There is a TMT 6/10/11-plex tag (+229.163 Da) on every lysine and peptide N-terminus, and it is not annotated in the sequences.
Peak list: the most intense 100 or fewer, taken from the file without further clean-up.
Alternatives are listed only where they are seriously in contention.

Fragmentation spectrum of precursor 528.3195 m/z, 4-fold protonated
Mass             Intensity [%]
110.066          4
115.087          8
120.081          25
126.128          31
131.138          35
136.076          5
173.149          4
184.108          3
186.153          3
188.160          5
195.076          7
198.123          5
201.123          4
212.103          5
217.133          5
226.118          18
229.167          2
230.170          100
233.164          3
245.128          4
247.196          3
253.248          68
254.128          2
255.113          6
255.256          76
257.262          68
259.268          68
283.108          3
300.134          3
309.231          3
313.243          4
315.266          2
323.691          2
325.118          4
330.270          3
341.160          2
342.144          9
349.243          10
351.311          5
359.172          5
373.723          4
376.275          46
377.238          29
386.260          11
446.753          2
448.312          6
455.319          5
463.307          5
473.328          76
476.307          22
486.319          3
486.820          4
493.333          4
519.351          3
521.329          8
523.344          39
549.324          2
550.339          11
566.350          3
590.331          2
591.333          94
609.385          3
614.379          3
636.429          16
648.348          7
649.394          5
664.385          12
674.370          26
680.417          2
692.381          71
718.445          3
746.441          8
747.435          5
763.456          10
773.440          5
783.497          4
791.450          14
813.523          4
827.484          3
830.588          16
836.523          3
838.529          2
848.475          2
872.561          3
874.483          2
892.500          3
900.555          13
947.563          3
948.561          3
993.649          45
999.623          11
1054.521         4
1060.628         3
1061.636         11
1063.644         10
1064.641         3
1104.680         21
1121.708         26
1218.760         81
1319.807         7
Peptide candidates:
1. FVDTVTPQYKPK - 99%
Mods: only the fixed ones
Theoretical neutral mass: 2109.2443 Da
Intensity explained: 59%
Bond coverage: 11 of 11
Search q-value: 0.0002
Order taken from the database: none
Peak labels:
Imm-F	120.081
reporter ion	126.128
reporter ion	131.138
Imm-Y	136.076
internal PQ-CO	198.123
internal TV	201.123
internal PQ	226.118
cleaved tag	230.170
a1	349.243
y1	376.275
b1	377.238
a2	448.312
y2-H2O	455.319
y2	473.328
b2	476.307
internal YK-CO	493.333
internal YK	521.329
b3	591.333
a4	664.385
b4-H2O	674.370
b4	692.381
internal PQYK	746.441
a5	763.456
b5-H2O	773.440
b5	791.450
y3	830.588
b6-H2O	874.483
b6	892.500
y4	993.649
y5-NH3	1104.680
y5	1121.708
y6	1218.760
y7	1319.807

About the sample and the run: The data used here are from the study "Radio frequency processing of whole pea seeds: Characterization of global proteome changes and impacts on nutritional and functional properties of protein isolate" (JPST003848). Sample source (organism): Lathyrus oleraceus subsp. oleraceus. Sample details: material: seed protein isolate. Protein cleavage by trypsin. Source instrument: Q Exactive.